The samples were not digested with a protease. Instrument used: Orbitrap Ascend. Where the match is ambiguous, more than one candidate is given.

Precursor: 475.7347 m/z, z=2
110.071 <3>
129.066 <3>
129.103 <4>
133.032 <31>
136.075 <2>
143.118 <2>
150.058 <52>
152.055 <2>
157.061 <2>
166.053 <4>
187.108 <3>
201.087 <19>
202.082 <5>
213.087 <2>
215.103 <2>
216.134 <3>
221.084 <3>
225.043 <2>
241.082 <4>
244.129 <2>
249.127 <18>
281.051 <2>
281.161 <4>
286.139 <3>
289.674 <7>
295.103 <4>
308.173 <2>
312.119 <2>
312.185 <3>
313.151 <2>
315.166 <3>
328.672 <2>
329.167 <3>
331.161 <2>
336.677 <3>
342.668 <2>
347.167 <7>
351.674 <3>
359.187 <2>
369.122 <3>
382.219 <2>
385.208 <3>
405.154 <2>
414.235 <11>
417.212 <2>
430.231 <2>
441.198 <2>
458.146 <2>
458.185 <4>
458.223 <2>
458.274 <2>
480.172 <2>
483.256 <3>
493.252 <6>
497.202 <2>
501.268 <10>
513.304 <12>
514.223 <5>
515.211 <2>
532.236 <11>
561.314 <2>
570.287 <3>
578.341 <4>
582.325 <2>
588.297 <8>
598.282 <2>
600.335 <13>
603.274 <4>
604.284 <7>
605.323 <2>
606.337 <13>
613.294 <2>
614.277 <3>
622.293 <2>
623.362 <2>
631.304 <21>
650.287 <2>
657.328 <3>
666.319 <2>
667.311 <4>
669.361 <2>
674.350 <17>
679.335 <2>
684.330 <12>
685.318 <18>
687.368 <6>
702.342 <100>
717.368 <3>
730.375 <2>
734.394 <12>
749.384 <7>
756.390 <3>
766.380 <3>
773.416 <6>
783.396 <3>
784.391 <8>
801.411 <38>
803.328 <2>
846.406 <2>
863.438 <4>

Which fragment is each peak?
- 150.058: y1
- 249.127: y2
- 749.384: y7
- 202.082: b2
- 417.212: b4
- 532.236: b5
- 631.304: b6
- 702.342: b7
- 351.674: b7(2+)
- 801.411: b8
- 514.223: b5-18
- 515.211: b5-17
- 613.294: b6-18
- 614.277: b6-17
- 684.330: b7-18
- 685.318: b7-17
- 342.668: b7-18(2+)
- 783.396: b8-18
- 784.391: b8-17
- 674.350: a7
- 773.416: a8
- 187.108: internal DV-28
- 215.103: internal DV
- 216.134: internal SK
- 244.129: internal KD
- 286.139: internal DVA
- 313.151: internal SKD-18
- 331.161: internal SKD
- 385.208: internal DVAV
- 414.235: internal KDVA
- 430.231: internal SKDV

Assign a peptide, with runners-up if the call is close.
NSSKDVAVM (98%)

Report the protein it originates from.
Coatomer subunit alpha (COPA, P53621), residues 347 to 355.

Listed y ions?
y1, y2 and y7.

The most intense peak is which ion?
The m/z 702.342 peak is b7, meaning the first 7 residues (NSSKDVA), charge 1+.